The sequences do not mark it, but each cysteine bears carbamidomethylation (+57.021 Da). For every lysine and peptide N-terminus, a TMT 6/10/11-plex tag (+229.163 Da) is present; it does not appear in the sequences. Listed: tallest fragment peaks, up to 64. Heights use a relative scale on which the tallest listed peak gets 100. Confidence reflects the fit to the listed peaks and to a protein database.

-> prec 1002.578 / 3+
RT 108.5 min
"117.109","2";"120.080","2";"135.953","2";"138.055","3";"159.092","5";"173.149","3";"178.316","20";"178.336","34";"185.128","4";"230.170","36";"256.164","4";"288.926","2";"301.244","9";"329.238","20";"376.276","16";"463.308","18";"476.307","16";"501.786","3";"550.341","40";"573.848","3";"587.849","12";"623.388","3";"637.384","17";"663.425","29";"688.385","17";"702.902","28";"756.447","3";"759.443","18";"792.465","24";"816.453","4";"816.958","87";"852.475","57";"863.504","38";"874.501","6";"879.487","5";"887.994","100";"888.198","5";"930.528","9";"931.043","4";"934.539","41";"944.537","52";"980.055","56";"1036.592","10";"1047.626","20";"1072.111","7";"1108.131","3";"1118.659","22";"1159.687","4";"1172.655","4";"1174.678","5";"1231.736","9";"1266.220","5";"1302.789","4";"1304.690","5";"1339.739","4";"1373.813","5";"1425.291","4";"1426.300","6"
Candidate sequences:
1. VFPDKEVMLDAALALAAEISSK, 99%
Modifications: only the fixed ones
Formula: C128[13C]12H232N27[15N]3O39S
Share of listed intensity explained: 85%
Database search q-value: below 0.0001
From protein: Delta(3,5)-Delta(2,4)-dienoyl-CoA isomerase, mitochondrial (ECH1, Q13011)
Measured neutral mass: 3004.712 Da
Matched peaks: b12^2 (887.99), b10^2 (816.96), b11^2 (852.48), b14^2 (980.06), b13^2 (944.54), y7 (934.54), y3 (550.34), y6 (863.50), cleaved tag (230.17), y4 (663.43), b8^2 (702.90), y5 (792.47), y9 (1118.66), y8 (1047.63), b1 (329.24), b9^2 (759.44), y2 (463.31), b7^2 (637.38), b4 (688.39), b2 (476.31), y1 (376.28), b6^2 (587.85), b15^2 (1036.59), a1 (301.24), y10 (1231.74), b16^2 (1072.11), b6 (1174.68), y12 (1373.81), b12-NH3^2 (879.49), y11 (1302.79), int(AAL) (256.16), int(AL) (185.13), F immonium (120.08)

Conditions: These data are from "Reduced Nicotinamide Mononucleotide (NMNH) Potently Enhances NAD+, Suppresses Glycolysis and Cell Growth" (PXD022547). The sample material stems from Homo sapiens. Recorded for this sample: material: cultured cells. Proteolysis: trypsin. Mass spectrometer Orbitrap Fusion Lumos, fragmentation HCD.